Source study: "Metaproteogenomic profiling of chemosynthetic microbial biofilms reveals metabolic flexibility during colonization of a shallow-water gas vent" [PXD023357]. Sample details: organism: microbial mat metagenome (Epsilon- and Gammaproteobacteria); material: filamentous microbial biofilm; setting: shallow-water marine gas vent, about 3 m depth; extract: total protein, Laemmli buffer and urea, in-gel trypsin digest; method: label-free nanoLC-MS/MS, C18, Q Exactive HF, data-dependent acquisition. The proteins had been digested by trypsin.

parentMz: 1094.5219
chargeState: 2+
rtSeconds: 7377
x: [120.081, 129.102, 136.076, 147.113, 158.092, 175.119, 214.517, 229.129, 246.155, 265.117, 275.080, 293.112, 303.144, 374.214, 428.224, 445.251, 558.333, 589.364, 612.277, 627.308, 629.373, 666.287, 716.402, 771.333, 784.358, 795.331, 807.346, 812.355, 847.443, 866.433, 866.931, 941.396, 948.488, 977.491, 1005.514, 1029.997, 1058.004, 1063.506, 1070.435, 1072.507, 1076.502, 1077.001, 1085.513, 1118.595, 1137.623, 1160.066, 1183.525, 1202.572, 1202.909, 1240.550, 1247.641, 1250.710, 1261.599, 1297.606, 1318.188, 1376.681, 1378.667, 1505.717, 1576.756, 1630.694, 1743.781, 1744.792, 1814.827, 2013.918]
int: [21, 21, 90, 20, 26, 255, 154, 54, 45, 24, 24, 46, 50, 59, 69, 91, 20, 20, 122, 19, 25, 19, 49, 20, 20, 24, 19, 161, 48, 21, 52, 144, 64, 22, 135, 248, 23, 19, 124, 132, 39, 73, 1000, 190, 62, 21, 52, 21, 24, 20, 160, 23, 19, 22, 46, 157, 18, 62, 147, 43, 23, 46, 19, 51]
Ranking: {"EYYRAEEELGTMSAIAGAAR": 0.99}
Mods: none
Molecular formula: C93H146N26O33S
Error: +1.2 ppm
Intensity explained: 81%
Backbone bonds with an ion: 18 of 19
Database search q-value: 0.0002
Matched peaks:
- 175.119: y1
- 246.155: y2
- 374.214: y4
- 445.251: y5
- 558.333: y6
- 629.373: y7
- 716.402: y8
- 847.443: y9
- 948.488: y10
- 1005.514: y11
- 1118.595: y12
- 1247.641: y13
- 1376.681: y14
- 1505.717: y15
- 1576.756: y16
- 866.931: y17++
- 1029.997: y19++
- 293.112: b2
- 612.277: b4
- 812.355: b6
- 941.396: b7
- 1070.435: b8
- 1183.525: b9
- 1240.550: b10
- 1630.694: b14
- 1743.781: b15
- 1814.827: b16
- 2013.918: b19
- 158.092: y1-NH3
- 229.129: y2-NH3
- 428.224: y5-NH3
- 666.287: b5-NH3
- 795.331: b6-NH3
- 771.333: b13-H2O++
- 807.346: b14-NH3++
- 265.117: a2
- 784.358: a6
- 1085.513: p-H2O++
- 136.076: imm Y
- 1744.792: b15 isotope